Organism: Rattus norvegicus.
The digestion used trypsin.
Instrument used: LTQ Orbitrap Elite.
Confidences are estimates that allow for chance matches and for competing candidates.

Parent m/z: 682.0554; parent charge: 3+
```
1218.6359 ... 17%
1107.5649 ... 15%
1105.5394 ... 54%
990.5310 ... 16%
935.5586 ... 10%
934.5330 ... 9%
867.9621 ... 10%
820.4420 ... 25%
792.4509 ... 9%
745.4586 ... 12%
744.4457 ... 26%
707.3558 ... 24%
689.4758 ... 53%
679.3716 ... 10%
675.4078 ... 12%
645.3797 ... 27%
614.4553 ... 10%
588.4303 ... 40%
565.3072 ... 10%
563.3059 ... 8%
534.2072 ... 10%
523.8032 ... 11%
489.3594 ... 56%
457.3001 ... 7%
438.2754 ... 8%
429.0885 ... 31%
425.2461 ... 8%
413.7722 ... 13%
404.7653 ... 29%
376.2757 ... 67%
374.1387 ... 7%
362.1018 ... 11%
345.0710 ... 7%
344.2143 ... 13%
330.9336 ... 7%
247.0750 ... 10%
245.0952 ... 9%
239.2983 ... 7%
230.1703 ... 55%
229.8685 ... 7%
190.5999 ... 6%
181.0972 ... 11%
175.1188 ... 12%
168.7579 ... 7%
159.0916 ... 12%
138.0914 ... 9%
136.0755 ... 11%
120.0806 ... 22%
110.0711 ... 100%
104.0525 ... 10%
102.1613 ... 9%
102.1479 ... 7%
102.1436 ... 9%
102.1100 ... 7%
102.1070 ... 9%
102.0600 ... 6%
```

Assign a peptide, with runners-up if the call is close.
{"(+229.16)-NLSTVMDDIHTVLK(+229.16)": 0.99}

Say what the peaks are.
376.2757 -> y1 | 489.3594 -> y2 | 588.4303 -> y3 | 689.4758 -> y4 | 413.7722 -> y5++ | 344.2143 -> b1 | 457.3001 -> b2 | 645.3797 -> b4 | 744.4457 -> b5 | 990.5310 -> b7 | 1105.5394 -> b8 | 1218.6359 -> b9 | 404.7653 -> y5-H2O++ | 247.0750 -> internal MD | 362.1018 -> internal MDD | 104.0525 -> Imm-M | 110.0711 -> Imm-H | 230.1703 -> tag ion

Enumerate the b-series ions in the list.
b1, b2, b4, b5, b7, b8 and b9.

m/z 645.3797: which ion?
The peak at m/z 645.3797 belongs to b4, i.e. the first 4 residues (NLST), charge 1+.

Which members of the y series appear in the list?
y1, y2, y3, y4 and y5.

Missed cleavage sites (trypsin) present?
There are none.